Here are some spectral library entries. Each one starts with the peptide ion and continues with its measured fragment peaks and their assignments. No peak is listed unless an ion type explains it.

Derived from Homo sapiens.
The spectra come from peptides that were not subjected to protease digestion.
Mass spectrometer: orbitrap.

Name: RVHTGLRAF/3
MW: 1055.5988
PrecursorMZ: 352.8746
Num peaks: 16
74.06 29 T immonium
86.10 50 L/I immonium
110.07 48 H immonium
112.09 8 R-NH3 immonium
120.08 17 F immonium
166.09 7 y_1+
228.18 13 a_2+
256.18 20 b_2+
365.24 51 a_3+
375.22 6 b_3-H2O+
393.23 73 b_3+
506.31 13 y_4+
563.33 58 y_5+
820.49 14 b_7+
891.53 100 b_8+
1056.61 13 parent+
Conf.: 99%